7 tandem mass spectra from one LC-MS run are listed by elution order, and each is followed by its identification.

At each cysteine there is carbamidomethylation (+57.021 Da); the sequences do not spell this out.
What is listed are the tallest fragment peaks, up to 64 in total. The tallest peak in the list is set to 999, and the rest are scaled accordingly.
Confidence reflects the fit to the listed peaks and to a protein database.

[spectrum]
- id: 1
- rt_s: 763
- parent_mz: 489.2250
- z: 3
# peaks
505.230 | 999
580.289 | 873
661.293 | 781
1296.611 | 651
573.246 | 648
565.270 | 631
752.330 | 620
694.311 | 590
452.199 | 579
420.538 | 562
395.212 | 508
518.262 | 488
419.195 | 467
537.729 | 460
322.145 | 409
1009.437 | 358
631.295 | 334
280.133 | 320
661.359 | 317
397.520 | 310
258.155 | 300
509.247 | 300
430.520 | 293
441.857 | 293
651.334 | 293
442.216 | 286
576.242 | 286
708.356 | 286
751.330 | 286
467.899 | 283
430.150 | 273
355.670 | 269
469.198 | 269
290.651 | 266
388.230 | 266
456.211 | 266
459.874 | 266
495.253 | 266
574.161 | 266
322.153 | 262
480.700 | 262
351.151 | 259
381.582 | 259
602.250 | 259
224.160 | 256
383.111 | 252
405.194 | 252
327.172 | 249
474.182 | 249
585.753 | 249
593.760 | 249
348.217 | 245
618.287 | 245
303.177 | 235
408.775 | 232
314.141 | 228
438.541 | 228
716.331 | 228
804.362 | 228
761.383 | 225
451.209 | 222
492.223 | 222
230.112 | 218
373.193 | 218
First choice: AAHLGDEGAANHM(ox)R, probability 99%
Marked peaks:
230.112	y3++
258.155	y2-CH4SO
314.141	y5-NH3++
322.153	y2
395.212	y3-CH4SO
451.209	y8++
565.270	b6
573.246	y4
580.289	y5-CH4SO
593.760	y11++
694.311	b7
751.330	b8
804.362	b9-H2O
1009.437	y10-CH4SO

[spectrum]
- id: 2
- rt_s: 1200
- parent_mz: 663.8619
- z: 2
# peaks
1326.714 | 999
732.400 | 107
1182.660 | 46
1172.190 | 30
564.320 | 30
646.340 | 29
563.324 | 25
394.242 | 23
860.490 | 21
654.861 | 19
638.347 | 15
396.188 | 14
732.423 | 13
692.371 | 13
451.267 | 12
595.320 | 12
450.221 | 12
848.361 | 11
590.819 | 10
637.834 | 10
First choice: GSGPPAKPPTVYR, probability 99%
Marked peaks:
396.188	b5
563.324	y10++
595.320	b7
654.861	precursor-H2O++
692.371	b8
732.400	y6
860.490	y7
1182.660	y11
1326.714	precursor

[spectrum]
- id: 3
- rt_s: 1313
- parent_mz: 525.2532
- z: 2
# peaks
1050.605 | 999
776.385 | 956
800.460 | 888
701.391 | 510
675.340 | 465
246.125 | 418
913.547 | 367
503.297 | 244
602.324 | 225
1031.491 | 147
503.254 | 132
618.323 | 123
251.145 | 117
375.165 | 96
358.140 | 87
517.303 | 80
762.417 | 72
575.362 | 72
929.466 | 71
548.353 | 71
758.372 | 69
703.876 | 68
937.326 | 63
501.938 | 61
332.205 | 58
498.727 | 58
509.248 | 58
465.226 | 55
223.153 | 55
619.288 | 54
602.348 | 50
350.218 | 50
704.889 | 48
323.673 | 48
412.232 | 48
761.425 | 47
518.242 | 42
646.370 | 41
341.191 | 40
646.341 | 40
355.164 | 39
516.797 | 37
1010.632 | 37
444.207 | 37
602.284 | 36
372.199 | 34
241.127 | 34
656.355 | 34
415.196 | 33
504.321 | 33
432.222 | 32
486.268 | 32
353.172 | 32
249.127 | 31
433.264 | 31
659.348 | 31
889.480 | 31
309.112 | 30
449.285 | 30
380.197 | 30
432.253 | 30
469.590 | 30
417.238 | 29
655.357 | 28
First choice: CLTGDALGSR, probability 99%
Marked peaks:
246.125	a2
375.165	b3
432.253	y4
486.268	y5-NH3
503.297	y5
618.323	y6
675.340	y7
758.372	y8-H2O
776.385	y8
889.480	y9

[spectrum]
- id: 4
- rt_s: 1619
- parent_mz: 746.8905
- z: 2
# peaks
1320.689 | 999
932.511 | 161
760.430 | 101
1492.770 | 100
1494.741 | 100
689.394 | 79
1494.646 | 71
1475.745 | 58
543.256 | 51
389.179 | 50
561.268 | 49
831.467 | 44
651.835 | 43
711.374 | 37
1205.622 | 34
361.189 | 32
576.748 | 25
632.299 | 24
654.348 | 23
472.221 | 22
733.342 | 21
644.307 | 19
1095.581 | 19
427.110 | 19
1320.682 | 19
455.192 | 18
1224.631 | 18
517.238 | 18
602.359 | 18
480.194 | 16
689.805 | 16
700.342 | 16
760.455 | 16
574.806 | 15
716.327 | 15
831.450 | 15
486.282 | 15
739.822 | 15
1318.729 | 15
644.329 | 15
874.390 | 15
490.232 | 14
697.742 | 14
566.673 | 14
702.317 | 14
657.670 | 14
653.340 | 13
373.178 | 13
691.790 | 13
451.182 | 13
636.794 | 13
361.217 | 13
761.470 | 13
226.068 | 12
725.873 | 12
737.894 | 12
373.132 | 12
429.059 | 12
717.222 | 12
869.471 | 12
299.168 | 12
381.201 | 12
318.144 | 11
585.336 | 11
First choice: ATPGAYTAASTVNLR, probability 99%
Marked peaks:
389.179	internal-PGAY
490.232	internal-PGAYT
543.256	b6-H2O
561.268	b6
574.806	y11-H2O++
585.336	y5-NH3
602.359	y5
644.307	b7-H2O
651.835	y13-H2O++
689.394	y6
711.374	y14++
733.342	b8
737.894	precursor-H2O++
760.430	y7
831.467	y8
932.511	y9
1095.581	y10
1205.622	y12-H2O
1320.689	y13
1492.770	precursor

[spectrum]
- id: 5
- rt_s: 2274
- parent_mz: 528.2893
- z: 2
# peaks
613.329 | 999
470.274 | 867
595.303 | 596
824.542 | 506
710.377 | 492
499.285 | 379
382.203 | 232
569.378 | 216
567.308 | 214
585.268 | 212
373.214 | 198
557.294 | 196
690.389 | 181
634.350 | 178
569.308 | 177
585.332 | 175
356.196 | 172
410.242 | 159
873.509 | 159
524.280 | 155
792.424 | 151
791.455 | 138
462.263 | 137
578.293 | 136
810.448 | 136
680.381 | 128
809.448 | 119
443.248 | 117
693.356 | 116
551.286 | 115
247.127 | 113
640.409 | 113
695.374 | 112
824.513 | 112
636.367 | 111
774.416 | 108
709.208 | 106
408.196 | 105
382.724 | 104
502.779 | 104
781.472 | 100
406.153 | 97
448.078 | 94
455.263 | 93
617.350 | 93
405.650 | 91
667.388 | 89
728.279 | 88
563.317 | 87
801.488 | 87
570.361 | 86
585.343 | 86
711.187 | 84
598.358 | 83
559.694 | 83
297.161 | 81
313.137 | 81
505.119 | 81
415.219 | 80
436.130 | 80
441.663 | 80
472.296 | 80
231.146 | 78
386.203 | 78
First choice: ASGLGLNPVVE, probability 98%
Marked peaks:
247.127	y2
386.203	b5
443.248	y4
499.285	b6
557.294	y5
585.332	a7
613.329	b7
693.356	b8-NH3
710.377	b8
792.424	b9-NH3
809.448	b9

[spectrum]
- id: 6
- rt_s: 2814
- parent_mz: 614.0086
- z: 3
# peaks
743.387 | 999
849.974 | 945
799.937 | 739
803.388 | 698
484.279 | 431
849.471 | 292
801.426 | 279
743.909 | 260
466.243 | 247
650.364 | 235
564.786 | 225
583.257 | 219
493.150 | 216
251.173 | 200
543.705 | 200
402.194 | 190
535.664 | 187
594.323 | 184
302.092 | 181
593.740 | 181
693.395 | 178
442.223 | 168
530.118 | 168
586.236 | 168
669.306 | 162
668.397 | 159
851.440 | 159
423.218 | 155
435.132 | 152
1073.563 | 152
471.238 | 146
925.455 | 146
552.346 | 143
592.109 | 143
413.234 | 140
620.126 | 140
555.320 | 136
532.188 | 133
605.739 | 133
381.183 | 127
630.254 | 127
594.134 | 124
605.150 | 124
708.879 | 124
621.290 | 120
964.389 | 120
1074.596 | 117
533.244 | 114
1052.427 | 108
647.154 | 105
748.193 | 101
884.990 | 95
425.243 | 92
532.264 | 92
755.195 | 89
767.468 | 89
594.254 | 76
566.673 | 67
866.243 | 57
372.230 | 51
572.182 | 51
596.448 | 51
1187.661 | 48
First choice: AAVIADLLAAKPLSSEDR, probability 90%
Marked peaks:
402.194	y7++
466.243	y8++
650.364	y12++
743.387	y14++
767.468	b8
799.937	y15++
803.388	y7
849.471	y16++
884.990	y17++
1073.563	y10

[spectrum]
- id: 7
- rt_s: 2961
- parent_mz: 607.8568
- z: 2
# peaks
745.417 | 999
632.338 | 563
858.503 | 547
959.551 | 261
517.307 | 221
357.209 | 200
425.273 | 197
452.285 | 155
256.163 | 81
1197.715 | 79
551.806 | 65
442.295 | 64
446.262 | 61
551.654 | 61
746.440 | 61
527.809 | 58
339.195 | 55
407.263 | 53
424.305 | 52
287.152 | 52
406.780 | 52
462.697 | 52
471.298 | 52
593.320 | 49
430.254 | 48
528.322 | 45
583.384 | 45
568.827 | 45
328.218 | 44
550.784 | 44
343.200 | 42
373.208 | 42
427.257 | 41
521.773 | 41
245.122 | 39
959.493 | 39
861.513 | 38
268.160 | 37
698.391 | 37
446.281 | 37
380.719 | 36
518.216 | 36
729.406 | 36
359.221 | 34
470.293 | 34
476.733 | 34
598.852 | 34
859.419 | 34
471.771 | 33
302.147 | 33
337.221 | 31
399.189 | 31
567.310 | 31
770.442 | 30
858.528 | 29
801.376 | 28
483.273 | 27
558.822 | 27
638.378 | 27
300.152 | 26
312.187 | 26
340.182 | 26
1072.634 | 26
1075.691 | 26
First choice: AALTLIDAALSR, probability 99%
Marked peaks:
245.122	y2-NH3
256.163	b3
300.152	internal-IDA
357.209	b4
373.208	y7++
452.285	b5-H2O
470.293	b5
471.771	y9-NH3++
517.307	y5
527.809	y10-H2O++
583.384	b6
598.852	precursor-H2O++
632.338	y6
745.417	y7
858.503	y8
959.551	y9
1072.634	y10

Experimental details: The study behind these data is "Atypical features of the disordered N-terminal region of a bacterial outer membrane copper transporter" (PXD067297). This sample is of Caulobacter vibrioides NA1000 origin. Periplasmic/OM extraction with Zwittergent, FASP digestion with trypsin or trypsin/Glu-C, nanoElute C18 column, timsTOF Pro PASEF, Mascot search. Conditions of this sample: strain: NA1000; medium: PYE. Peptides were generated by digestion with trypsin. Instrument for these spectra: timsTOF Pro.